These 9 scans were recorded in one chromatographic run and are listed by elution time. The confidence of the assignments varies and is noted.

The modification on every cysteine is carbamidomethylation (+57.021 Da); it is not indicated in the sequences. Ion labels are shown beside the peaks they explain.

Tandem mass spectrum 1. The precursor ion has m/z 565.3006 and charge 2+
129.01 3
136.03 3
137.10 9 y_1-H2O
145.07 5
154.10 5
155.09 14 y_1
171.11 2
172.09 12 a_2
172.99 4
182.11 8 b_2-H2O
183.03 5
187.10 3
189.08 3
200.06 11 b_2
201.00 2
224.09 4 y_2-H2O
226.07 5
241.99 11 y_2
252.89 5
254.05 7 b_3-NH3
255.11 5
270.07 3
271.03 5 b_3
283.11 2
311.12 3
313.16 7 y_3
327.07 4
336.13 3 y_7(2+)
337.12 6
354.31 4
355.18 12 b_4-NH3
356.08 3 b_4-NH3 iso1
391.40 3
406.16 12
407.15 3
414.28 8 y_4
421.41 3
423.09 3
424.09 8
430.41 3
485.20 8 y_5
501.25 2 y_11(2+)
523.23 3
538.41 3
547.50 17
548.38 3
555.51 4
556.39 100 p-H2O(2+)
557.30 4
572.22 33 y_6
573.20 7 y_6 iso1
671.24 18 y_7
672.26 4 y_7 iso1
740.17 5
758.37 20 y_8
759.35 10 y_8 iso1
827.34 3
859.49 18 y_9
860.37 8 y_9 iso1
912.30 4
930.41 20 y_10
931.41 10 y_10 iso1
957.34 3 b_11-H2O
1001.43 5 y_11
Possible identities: {"QAATSVSATASK[Label:13C(6)15N(2)]": "near certain"}

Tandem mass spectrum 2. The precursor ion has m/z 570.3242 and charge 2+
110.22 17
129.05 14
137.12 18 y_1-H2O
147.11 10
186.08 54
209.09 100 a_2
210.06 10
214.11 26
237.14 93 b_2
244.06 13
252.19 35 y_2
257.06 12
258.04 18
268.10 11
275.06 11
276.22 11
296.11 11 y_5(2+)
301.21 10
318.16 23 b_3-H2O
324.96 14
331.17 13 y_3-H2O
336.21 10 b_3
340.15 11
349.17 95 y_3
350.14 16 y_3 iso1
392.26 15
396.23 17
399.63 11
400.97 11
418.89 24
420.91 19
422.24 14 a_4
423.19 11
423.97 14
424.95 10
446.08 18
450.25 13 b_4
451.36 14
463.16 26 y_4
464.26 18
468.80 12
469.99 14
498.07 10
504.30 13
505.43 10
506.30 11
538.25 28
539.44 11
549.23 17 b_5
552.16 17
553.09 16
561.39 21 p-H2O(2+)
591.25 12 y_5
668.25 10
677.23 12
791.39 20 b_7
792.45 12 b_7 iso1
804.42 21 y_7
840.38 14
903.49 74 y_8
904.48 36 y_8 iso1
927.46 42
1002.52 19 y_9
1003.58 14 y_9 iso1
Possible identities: {"HVVNVQNPPK[Label:13C(6)15N(2)]": "near certain"}

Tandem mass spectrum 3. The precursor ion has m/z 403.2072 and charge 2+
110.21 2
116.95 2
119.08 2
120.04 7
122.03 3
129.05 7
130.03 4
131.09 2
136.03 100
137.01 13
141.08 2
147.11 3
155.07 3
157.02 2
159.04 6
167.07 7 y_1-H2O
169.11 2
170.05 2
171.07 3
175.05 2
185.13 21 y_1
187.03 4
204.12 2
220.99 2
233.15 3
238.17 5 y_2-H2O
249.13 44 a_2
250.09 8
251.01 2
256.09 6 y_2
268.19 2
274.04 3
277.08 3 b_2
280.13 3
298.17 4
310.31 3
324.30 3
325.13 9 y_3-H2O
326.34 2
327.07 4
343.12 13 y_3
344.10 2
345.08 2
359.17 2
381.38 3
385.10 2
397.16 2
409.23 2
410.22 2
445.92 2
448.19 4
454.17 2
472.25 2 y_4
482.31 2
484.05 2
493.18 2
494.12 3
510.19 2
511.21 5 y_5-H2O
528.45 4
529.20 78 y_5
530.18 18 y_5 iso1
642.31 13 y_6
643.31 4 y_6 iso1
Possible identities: {"YIGESAR[Label:13C(6)15N(4)]": "near certain"}

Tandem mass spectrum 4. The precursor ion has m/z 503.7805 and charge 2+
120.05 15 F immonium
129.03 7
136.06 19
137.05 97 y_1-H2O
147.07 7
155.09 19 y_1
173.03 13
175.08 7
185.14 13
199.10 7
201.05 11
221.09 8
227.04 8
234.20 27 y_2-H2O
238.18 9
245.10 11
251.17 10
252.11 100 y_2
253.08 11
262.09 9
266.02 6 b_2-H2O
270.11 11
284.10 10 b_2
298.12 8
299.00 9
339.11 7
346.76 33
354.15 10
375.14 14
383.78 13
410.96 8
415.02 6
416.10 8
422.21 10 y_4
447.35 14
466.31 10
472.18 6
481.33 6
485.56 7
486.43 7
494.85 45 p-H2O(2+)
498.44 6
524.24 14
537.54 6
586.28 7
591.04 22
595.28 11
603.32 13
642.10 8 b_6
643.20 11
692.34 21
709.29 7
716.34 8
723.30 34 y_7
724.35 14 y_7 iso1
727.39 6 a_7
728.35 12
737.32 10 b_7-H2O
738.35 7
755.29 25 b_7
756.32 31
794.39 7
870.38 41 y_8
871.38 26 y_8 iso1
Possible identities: {"K[Label:13C(6)15N(2)]FGEDGLPK[Label:13C(6)15N(2)]": "near certain"}

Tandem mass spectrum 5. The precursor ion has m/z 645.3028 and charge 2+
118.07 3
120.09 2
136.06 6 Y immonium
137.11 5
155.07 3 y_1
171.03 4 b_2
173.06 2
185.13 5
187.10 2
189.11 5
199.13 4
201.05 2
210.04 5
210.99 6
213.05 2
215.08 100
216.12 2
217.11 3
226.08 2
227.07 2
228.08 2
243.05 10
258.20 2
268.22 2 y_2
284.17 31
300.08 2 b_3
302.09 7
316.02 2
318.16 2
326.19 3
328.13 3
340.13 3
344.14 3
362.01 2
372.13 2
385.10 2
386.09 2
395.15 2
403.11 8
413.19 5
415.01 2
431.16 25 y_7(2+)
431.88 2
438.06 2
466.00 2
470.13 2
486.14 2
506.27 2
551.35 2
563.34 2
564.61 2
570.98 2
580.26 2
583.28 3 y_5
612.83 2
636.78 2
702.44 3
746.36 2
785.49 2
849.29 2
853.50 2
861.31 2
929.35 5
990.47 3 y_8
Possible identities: {"IGEEDYGEEIK[Label:13C(6)15N(2)]": "very likely"}

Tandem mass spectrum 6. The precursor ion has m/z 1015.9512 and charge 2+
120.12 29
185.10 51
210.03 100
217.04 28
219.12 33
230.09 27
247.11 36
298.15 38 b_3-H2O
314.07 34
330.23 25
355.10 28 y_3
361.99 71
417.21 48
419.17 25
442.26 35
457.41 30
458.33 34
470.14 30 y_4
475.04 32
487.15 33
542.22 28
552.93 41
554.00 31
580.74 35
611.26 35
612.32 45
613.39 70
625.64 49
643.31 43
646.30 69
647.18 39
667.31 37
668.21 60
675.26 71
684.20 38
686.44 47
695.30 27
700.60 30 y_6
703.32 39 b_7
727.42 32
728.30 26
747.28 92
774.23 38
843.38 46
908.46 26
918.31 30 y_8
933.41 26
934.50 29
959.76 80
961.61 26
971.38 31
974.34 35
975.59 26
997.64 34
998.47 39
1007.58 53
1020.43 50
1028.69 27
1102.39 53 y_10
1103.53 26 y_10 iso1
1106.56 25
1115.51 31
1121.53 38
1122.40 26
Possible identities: {"LDSESGNPESPMSTEDISK[Label:13C(6)15N(2)]": "likely"}

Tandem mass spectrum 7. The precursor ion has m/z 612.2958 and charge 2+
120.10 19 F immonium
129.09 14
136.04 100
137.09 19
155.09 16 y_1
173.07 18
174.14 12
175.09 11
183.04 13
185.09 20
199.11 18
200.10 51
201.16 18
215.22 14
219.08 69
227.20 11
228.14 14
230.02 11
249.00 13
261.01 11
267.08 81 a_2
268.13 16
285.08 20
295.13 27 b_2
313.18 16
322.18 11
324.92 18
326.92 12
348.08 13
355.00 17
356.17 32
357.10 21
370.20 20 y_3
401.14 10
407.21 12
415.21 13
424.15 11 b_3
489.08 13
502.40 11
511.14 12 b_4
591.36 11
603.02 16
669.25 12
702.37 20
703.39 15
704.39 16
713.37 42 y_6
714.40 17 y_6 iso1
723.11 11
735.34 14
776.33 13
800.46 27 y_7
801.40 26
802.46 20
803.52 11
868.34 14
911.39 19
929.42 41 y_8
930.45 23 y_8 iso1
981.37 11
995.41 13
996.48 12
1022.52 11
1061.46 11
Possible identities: {"YMESPFVNTK[Label:13C(6)15N(2)]": "near certain"}

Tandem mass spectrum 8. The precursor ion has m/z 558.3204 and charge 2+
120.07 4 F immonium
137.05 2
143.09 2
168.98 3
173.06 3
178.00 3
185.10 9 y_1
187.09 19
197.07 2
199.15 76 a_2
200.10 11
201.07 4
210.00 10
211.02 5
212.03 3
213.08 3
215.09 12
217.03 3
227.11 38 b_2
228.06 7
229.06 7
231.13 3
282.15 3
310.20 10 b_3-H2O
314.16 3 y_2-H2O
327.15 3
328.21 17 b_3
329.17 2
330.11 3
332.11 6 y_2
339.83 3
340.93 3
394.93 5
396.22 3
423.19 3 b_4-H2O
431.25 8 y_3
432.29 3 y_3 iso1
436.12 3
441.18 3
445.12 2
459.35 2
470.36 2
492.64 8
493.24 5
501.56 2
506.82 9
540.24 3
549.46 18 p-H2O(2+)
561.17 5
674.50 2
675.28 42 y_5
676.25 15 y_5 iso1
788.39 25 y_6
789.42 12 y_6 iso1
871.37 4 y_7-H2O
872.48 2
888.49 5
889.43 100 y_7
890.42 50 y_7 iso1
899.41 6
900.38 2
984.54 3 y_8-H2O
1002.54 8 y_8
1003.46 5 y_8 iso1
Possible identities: {"LLTLDEVFR[Label:13C(6)15N(4)]": "near certain"}

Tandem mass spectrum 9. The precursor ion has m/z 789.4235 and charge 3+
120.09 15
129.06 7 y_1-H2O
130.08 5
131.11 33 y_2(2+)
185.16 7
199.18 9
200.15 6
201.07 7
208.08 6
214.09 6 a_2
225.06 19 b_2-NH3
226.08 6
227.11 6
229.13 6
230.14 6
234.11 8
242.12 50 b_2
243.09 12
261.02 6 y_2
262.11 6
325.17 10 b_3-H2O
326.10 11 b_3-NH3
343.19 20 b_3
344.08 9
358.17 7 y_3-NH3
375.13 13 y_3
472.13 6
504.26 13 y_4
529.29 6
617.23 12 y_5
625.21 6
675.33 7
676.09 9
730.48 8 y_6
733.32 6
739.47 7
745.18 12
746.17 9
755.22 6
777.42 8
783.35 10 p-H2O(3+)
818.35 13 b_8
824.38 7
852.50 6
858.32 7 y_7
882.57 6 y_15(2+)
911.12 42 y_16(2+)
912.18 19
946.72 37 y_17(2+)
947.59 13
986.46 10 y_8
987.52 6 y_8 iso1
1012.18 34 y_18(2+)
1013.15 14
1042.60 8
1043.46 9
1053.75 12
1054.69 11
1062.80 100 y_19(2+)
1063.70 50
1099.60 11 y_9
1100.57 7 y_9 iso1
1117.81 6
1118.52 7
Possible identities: {"LQTMAGESVVHLIQQLLENNK as its M+1 isotope": "near certain"}

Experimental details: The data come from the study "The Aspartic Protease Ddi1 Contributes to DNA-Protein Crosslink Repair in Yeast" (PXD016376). The origin of the sample is Saccharomyces cerevisiae. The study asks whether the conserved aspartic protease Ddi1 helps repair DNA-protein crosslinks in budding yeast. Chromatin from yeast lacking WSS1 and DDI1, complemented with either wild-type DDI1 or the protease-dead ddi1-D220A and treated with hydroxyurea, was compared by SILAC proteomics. Chromatin pellets in 8 M urea, reduced/alkylated, Benzonase plus LysC then trypsin digestion, C18 desalting; 50 cm C18 nano-LC (nLC1000) on Orbitrap Fusion, HCD/EThcD fragmentation, ion-trap MS/MS, SILAC quantification. Recorded for this sample: material: chromatin fraction. The protease used was trypsin. Instrument: Orbitrap Fusion; fragmentation: HCD. The fragment scans are low resolution (about ±0.5 m/z).